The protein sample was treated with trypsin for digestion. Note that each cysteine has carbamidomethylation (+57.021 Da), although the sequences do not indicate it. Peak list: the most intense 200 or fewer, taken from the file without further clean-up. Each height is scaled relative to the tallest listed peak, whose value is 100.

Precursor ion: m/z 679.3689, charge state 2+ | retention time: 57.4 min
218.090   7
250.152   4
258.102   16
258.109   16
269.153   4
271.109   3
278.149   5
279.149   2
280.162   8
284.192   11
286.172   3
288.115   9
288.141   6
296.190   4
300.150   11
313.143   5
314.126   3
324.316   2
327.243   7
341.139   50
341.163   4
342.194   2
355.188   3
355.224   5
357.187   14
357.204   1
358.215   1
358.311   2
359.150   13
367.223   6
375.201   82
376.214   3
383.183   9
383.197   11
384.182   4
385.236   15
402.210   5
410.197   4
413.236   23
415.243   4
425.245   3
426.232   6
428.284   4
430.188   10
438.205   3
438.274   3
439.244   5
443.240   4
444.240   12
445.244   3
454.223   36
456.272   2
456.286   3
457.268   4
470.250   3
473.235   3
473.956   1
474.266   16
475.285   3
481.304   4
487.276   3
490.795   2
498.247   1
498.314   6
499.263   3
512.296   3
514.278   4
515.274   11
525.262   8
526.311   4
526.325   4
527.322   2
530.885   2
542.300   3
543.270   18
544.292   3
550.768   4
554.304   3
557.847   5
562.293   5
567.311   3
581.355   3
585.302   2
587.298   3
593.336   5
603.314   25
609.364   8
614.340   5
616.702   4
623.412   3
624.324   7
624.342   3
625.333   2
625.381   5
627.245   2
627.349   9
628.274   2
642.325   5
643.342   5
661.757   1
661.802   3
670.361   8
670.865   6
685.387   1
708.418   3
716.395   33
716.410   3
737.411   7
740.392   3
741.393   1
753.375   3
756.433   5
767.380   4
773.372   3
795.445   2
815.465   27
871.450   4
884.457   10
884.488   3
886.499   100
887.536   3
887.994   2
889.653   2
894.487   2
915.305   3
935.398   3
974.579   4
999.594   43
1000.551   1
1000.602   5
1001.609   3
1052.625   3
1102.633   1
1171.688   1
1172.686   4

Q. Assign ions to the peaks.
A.
278.149 → y2
375.201 → y3
474.266 → y4
603.314 → y5
716.395 → y6
815.465 → y7
886.499 → y8
999.594 → y9
258.109 → b3
359.150 → b4
543.270 → b6
884.457 → b9
585.302 → y5-H2O
542.300 → y10-NH3^2+
341.139 → b4-H2O
454.223 → b5-H2O
525.262 → b6-H2O
624.342 → b7-H2O
737.411 → b8-H2O
515.274 → a6
670.361 → precursor-H2O^2+
284.192 → int(IAV)
286.172 → int(ATI)
288.115 → int(DAT)
413.236 → int(AVIE)
279.149 → y2 iso1
670.865 → precursor-H2O^2+ iso1
1000.602 → y9 iso1
1001.609 → y9 iso2

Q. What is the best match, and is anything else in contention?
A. ADATIAVIEVPMK (firm, 99%)